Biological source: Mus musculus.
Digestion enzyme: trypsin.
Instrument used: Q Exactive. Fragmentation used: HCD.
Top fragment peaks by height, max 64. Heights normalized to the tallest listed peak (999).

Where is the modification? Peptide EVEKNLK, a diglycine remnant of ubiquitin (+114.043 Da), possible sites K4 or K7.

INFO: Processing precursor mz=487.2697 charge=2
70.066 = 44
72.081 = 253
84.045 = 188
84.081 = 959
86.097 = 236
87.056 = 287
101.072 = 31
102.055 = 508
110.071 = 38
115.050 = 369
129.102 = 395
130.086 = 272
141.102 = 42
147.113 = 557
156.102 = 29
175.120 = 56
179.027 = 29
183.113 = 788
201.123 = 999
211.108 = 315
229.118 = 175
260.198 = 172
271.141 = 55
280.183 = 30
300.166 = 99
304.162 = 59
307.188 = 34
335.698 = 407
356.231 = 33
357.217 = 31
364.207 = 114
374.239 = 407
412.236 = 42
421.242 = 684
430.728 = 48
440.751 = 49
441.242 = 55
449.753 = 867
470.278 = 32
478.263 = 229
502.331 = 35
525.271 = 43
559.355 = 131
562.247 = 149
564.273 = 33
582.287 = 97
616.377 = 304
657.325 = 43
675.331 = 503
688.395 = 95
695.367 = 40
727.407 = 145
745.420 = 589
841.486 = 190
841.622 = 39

The modification is on K4: EVEK[GG]NLK. The signal assigned to y1 at 147.113 and y2 at 260.198 is compatible with K4 and not with K7.

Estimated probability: 0.99
Peak annotations: 147.113 = y1, 260.198 = y2, 374.239 = y3, 616.377 = y4, 745.420 = y5, 229.118 = b2, 129.102 = y1-H2O, 130.086 = y1-NH3, 356.231 = y3-H2O, 357.217 = y3-NH3, 727.407 = y5-H2O, 364.207 = y5-H2O++, 211.108 = b2-H2O, 582.287 = b4-H2O, 102.055 = a1, 201.123 = a2, 478.263 = precursor-H2O++, 72.081 = V immonium, 84.045 = E-H2O immonium, 84.081 = K-NH3 immonium, 86.097 = L/I immonium, 87.056 = N immonium